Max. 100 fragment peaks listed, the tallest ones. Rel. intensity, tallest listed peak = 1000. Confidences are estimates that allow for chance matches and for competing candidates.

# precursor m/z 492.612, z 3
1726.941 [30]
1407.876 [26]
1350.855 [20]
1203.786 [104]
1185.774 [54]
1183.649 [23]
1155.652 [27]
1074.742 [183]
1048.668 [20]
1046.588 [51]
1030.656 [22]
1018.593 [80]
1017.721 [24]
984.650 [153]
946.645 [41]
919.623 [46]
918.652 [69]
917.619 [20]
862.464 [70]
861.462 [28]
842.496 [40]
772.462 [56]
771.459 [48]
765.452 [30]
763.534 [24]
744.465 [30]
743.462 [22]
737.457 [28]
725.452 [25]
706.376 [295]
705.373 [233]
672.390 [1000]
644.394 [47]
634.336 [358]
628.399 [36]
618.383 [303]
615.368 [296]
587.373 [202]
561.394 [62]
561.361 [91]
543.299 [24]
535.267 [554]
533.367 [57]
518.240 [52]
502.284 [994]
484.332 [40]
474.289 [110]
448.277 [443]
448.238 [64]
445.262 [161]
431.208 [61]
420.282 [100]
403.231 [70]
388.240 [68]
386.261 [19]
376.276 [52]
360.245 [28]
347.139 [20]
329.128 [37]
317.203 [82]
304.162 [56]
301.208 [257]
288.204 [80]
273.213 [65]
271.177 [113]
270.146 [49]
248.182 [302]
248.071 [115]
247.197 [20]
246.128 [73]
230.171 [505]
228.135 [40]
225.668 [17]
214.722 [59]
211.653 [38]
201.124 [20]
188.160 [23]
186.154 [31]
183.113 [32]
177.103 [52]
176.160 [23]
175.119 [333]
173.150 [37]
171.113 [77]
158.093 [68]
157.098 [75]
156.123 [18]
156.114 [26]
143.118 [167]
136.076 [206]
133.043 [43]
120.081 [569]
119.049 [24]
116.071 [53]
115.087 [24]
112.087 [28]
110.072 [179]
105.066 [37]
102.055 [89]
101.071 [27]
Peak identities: immonium R-NH3 = 112.087, immonium C(cam) = 133.043, GI-CO internal = 143.118, GV internal = 157.098, y1-NH3 = 158.093, GI internal = 171.113, y1 = 175.119, GGI internal = 228.135, cleaved tag = 230.171, SC(+57.02) internal = 248.071, y2-NH3 = 271.177, y2 = 288.204, b1 = 317.203, VSC(+57.02)-H2O internal = 329.128, VSC(+57.02) internal = 347.139, a2 = 360.245, b2 = 388.240, y3-NH3 = 431.208, b3 = 445.262, y3 = 448.238, a4 = 474.289, b4 = 502.284, y4-NH3 = 518.240, y4 = 535.267, a5 = 587.373, b5 = 615.368, y5 = 634.336, a6 = 644.394, b6 = 672.390, y6 = 705.373, a7 = 743.462, b7 = 771.459, b8 = 842.496, y8 = 861.462
Match: (+229.16)-SAGGIGVAVSC(+57.02)IR 99%
Molecular formula: C59[13C]4H111N18[15N]O19S
Intensity explained: 54%
Bonds covered: 12 of 12
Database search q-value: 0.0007
Protein match: Ribonucleoside-diphosphate reductase large subunit (RRM1, P23921)
Protein positions: 244-256
Taxon: Homo sapiens
Precursor neutral mass: 1474.814 Da

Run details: The sample under study is from Homo sapiens. Conditions of this sample: strain: iPSC line with NKX2-1 GFP and SFTPC tdTomato reporters; material: iPSC-derived alveolar epithelial type 2 cells; genotype: doxycycline-inducible KRAS G12D in AAVS1; extract: whole proteome; tmt mix: doxycycline vs vehicle. The peptides come from proteins digested with trypsin. The experiment used Q Exactive HF-X as its mass spectrometer. Multiply charged fragments may be listed at their singly charged m/z, since the data were charge-deconvoluted.